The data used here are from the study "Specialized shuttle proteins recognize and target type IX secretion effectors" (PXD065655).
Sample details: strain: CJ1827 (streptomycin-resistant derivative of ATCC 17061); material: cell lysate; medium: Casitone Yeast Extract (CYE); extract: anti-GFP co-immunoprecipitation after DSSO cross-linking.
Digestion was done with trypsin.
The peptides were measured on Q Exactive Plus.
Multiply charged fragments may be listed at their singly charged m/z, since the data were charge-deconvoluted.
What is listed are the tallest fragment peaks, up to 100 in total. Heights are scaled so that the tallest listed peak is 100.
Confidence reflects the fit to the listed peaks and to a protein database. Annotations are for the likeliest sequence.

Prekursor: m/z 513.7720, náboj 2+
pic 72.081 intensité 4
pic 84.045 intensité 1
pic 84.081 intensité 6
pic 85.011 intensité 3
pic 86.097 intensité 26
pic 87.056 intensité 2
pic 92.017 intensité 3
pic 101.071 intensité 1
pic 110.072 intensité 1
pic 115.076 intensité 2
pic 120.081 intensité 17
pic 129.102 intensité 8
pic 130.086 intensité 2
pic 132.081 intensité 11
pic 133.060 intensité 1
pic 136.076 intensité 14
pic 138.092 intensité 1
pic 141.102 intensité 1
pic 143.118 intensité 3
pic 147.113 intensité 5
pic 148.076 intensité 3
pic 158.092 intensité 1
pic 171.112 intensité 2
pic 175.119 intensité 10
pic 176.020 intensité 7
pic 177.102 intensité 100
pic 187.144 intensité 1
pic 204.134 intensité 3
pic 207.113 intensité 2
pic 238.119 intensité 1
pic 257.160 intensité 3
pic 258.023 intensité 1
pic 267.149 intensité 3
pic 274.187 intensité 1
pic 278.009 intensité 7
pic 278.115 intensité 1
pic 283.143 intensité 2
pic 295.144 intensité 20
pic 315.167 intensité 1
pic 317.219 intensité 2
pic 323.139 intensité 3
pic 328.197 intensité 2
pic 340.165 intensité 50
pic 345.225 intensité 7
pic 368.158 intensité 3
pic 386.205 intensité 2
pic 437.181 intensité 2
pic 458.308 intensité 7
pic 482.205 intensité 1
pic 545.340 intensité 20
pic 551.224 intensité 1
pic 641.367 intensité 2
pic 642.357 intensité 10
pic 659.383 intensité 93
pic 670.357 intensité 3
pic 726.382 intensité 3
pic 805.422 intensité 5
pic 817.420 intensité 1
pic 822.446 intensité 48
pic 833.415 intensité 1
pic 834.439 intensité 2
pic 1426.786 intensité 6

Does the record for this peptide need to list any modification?
Yes. Modification entry: carbamidomethylation on the N-terminus.

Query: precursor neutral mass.
The calculation (m/z − 1.00728) × 2 returns 1025.529 Da.

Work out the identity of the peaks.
{"imm V": 72.081, "imm L/I": 86.097, "imm N": 87.056, "imm F": 120.081, "imm Y": 136.076, "int(AV-CO)": 143.118, "y1-NH3": 158.092, "int(AV)": 171.112, "y1": 175.119, "a1": 177.102, "y2-NH3": 257.160, "y2": 274.187, "int(YN)": 278.115, "int(NSL)": 315.167, "y3-NH3": 328.197, "a2": 340.165, "y3": 345.225, "b2": 368.158, "int(NSLA)": 386.205, "y4": 458.308, "b3": 482.205, "y5": 545.340, "b4-H2O": 551.224, "y6-H2O": 641.367, "y6-NH3": 642.357, "y6": 659.383, "y7-NH3": 805.422, "y7": 822.446}

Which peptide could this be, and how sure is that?
(cam)-FYNSLAVR
Probability: 85%
Next best: something else (prob. 15%)

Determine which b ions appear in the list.
b2 and b3.

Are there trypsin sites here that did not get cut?
No missed sites.